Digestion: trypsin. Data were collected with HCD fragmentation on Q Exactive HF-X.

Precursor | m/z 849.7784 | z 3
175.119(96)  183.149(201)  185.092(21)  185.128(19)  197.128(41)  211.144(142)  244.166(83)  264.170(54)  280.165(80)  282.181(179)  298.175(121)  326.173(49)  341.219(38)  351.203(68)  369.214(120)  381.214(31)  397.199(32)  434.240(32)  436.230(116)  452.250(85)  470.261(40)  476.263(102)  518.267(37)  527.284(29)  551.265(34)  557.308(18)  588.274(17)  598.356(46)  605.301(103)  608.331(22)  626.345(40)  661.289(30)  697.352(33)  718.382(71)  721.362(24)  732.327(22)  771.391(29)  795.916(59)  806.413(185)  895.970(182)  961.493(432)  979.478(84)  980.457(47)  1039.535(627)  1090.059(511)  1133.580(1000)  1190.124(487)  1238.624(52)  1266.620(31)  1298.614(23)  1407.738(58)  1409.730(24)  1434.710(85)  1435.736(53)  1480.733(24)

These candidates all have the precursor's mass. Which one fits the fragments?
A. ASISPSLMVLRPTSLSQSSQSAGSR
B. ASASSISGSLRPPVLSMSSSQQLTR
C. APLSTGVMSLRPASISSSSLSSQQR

Select C (APLSTGVMSLRPASISSSSLSSQQR).

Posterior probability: 99%
What each peak is:
- 175.12: y1+
- 183.15: int PL-CO
- 211.14: int PL
- 264.17: b3-H2O+
- 280.17: int PLS-H2O
- 282.18: b3+
- 298.18: int PLS
- 341.22: a4+
- 351.20: b4-H2O+
- 369.21: b4+
- 452.25: b5-H2O+
- 470.26: b5+
- 518.27: y4+
- 527.28: b6+
- 557.31: b11++
- 588.27: y5-NH3+
- 598.36: a7+
- 605.30: y5+
- 608.33: b7-H2O+
- 626.35: b7+
- 718.38: y6+
- 795.92: y15++
- 895.97: y17++
- 961.49: y18++
- 979.48: y9+
- 1039.54: y20++
- 1090.06: y21++
- 1133.58: y22++
- 1190.12: y23++
- 1238.62: y24++
- 1266.62: y12+
- 1434.71: y14+